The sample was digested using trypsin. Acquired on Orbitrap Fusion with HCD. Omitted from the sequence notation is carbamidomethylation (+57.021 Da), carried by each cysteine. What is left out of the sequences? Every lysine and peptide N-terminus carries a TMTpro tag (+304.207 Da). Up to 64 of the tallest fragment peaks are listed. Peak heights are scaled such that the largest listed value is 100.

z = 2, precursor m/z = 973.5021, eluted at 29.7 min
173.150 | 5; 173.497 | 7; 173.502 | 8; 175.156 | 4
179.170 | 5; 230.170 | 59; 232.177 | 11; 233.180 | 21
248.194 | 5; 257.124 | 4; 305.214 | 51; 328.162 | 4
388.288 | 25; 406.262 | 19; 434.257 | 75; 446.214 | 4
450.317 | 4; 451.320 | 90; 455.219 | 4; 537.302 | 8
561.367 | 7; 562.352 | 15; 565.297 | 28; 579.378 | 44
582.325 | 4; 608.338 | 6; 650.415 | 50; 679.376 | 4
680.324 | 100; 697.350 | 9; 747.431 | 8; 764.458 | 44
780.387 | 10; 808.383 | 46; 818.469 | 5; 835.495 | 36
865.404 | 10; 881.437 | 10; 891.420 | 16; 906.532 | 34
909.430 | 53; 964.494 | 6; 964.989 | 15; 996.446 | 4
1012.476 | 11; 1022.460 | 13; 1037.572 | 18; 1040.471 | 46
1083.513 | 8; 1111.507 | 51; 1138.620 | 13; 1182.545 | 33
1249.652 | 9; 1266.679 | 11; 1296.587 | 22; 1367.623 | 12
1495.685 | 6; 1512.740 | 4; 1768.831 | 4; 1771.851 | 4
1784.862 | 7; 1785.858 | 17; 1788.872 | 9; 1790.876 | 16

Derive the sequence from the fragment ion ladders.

The neutral mass calculated from the precursor m/z 973.5021 and charge 2+ is 1944.990 Da.

The y series is read from the C-terminus and starts from water plus a proton (19.018):
y1 451.320: +432.302 = K(+304.21)
y2 579.378: +128.058 = Q
y3 650.415: +71.037 = A
y4 764.458: +114.043 = N
y5 835.495: +71.037 = A
y6 906.532: +71.037 = A
y7 1037.572: +131.040 = M
y8 1138.620: +101.048 = T
y9 1266.679: +128.059 = Q
y11 1512.740: +246.061 = possibly D + M (order not shown)
End of the y ladder to MH+: 433.26 = E with the terminal +304.21

We read the b series from the N-terminus, starting from a proton (1.007):
b1 434.257: +433.250 = E with the terminal +304.21
b2 565.297: +131.040 = M
b3 680.324: +115.027 = D
b4 808.383: +128.059 = Q
b5 909.430: +101.047 = T
b6 1040.471: +131.041 = M
b7 1111.507: +71.036 = A
b8 1182.545: +71.038 = A
b9 1296.587: +114.042 = N
b10 1367.623: +71.036 = A
b11 1495.685: +128.062 = Q
The whole peptide (MH+ - H2O) lies 432.30 above the last b ion, matching K(+304.21)

Answer: the peptide is EMDQTMAANAQK, with calculated mass 1944.989 Da.

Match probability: 99%
Assignments: 257.124 [int AAN], 305.214 [tag ion], 328.162 [int AANA], 406.262 [a1], 434.257 [b1], 451.320 [y1], 537.302 [a2], 561.367 [y2-H2O], 562.352 [y2-NH3], 565.297 [b2], 579.378 [y2], 650.415 [y3], 680.324 [b3], 747.431 [y4-NH3], 764.458 [y4], 780.387 [a4], 808.383 [b4], 818.469 [y5-NH3], 835.495 [y5], 881.437 [a5], 891.420 [b5-H2O], 906.532 [y6], 909.430 [b5], 964.494 [prec-H2O++], 964.989 [prec-NH3++], 1012.476 [a6], 1022.460 [b6-H2O], 1037.572 [y7], 1040.471 [b6], 1083.513 [a7], 1111.507 [b7], 1138.620 [y8], 1182.545 [b8], 1249.652 [y9-NH3], 1266.679 [y9], 1296.587 [b9], 1367.623 [b10], 1495.685 [b11], 1512.740 [y11]